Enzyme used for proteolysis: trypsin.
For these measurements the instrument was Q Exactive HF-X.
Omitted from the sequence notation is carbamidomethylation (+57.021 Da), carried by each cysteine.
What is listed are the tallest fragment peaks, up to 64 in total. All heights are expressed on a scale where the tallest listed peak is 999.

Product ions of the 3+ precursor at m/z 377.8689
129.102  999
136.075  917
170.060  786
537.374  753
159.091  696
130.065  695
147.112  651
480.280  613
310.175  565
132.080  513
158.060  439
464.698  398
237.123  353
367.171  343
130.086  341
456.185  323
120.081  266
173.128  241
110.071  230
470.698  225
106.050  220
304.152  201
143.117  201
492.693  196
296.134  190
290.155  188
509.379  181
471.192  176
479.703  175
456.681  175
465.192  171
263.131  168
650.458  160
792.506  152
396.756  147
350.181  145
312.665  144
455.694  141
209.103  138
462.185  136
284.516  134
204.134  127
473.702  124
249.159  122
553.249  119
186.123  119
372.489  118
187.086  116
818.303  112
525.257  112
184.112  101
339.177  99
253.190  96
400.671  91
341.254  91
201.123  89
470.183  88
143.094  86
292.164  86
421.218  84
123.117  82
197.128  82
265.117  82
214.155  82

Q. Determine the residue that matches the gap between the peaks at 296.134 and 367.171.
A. gap=71.037; residue=alanine (A); residue mass=71.037

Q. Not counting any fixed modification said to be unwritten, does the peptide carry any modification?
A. No.

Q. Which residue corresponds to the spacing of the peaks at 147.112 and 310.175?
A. The gap is 163.063, which matches tyrosine (Y), residue mass 163.063.

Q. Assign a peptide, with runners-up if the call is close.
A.
1. GTHAWVGLYK, probability 99%

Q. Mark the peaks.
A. {"129.102": "y1-H2O", "136.075": "Y immonium", "159.091": "W immonium", "147.112": "y1", "480.280": "y4", "310.175": "y2", "367.171": "b4", "130.086": "y1-NH3", "110.071": "H immonium", "296.134": "b3", "553.249": "b5", "525.257": "a5", "339.177": "a4", "292.164": "y2-H2O"}